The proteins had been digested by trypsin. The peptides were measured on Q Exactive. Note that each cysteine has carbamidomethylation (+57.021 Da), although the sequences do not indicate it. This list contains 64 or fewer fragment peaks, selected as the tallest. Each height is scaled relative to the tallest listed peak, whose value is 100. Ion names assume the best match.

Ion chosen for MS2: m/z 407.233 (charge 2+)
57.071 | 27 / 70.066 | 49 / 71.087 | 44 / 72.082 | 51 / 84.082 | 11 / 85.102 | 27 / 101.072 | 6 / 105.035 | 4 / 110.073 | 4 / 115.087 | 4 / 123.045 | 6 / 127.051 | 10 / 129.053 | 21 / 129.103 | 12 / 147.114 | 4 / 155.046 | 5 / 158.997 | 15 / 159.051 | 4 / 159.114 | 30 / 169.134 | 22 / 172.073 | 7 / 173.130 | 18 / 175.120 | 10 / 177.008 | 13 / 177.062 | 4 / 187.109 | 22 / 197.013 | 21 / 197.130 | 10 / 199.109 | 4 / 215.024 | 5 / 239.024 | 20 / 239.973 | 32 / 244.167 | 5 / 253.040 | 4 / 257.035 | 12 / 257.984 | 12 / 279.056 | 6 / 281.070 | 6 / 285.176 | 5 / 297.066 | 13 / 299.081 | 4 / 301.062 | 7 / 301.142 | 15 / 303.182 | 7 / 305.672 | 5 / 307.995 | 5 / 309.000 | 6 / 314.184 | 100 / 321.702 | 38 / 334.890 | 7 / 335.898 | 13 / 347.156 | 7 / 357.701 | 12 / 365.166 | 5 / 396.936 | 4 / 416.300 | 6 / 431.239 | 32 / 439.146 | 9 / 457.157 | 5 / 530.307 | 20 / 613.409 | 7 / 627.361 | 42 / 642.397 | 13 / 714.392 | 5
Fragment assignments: {"immonium P": 70.066, "immonium V": 72.082, "immonium Q": 101.072, "a2": 159.114, "internal-PV-28": 169.134, "y1": 175.120, "b2": 187.109, "internal-PV": 197.130, "y2": 303.182, "y5-17^2": 305.672, "y5^2": 314.184, "y6^2": 357.701, "y3": 431.239, "y4": 530.307, "y5": 627.361, "y6": 714.392}
Proposed sequence: VSPVQQR (secure, 99%)
PTMs: none; Monoisotopic mass: 812.4505 Da; Share of listed intensity explained: 44%; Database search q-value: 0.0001; Neutral mass: 812.451 Da; Stretches of unproven order: none